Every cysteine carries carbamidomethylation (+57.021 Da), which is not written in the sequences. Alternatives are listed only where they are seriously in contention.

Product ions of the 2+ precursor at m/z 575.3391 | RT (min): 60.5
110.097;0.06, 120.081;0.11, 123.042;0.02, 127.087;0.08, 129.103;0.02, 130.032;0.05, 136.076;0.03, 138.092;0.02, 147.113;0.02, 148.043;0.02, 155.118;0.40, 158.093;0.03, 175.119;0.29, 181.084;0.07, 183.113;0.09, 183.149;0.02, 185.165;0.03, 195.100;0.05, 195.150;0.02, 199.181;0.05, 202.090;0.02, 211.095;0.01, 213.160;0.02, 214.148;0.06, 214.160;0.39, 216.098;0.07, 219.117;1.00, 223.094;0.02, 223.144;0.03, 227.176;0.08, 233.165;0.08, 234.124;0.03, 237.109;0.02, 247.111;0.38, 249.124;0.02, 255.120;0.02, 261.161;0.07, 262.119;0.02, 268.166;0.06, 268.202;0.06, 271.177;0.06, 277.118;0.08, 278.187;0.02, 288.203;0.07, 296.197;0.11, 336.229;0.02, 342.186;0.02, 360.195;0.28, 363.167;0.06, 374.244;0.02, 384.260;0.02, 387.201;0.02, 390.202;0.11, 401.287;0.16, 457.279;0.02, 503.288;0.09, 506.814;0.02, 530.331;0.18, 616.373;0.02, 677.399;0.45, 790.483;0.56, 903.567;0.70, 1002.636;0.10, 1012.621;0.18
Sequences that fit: {"M[Oxidation]VLLFEILR": "99%"}
Modifications: oxidation on M1
Monoisotopic mass: 1148.6628 Da
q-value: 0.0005
Peaks accounted for:
110.097;0.06 unassigned, 120.081;0.11 imm(F), 123.042;0.02 unassigned, 127.087;0.08 unassigned, 129.103;0.02 unassigned, 130.032;0.05 unassigned, 136.076;0.03 unassigned, 138.092;0.02 unassigned, 147.113;0.02 unassigned, 148.043;0.02 unassigned, 155.118;0.40 unassigned, 158.093;0.03 y1-NH3, 175.119;0.29 y1, 181.084;0.07 unassigned, 183.113;0.09 b2-CH4SO, 183.149;0.02 unassigned, 185.165;0.03 internal VL-CO, 195.100;0.05 unassigned, 195.150;0.02 unassigned, 199.181;0.05 internal LL-CO, 202.090;0.02 unassigned, 211.095;0.01 unassigned, 213.160;0.02 internal VL, 214.148;0.06 unassigned, 214.160;0.39 unassigned, 216.098;0.07 unassigned, 219.117;1.00 a2, 223.094;0.02 unassigned, 223.144;0.03 unassigned, 227.176;0.08 internal LL, 233.165;0.08 internal LF-CO, 234.124;0.03 unassigned, 237.109;0.02 unassigned, 247.111;0.38 b2, 249.124;0.02 internal FE-CO, 255.120;0.02 unassigned, 261.161;0.07 internal LF, 262.119;0.02 unassigned, 268.166;0.06 unassigned, 268.202;0.06 unassigned, 271.177;0.06 y2-NH3, 277.118;0.08 internal FE, 278.187;0.02 unassigned, 288.203;0.07 y2, 296.197;0.11 b3-CH4SO, 336.229;0.02 unassigned, 342.186;0.02 b3-H2O, 360.195;0.28 b3, 363.167;0.06 unassigned, 374.244;0.02 internal LLF, 384.260;0.02 y3-NH3, 387.201;0.02 unassigned, 390.202;0.11 internal LFE, 401.287;0.16 y3, 457.279;0.02 unassigned, 503.288;0.09 internal LLFE, 506.814;0.02 unassigned, 530.331;0.18 y4, 616.373;0.02 unassigned, 677.399;0.45 y5, 790.483;0.56 y6, 903.567;0.70 y7, 1002.636;0.10 y8, 1012.621;0.18 unassigned

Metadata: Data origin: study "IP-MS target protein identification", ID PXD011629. Experimental condition: material: SDS-PAGE gel band of immunoprecipitate; treatment: immunoprecipitation with monoclonal antibody; extract: antibody pull-down, in-gel digest. Enzyme used for proteolysis: trypsin. Fragmented using HCD.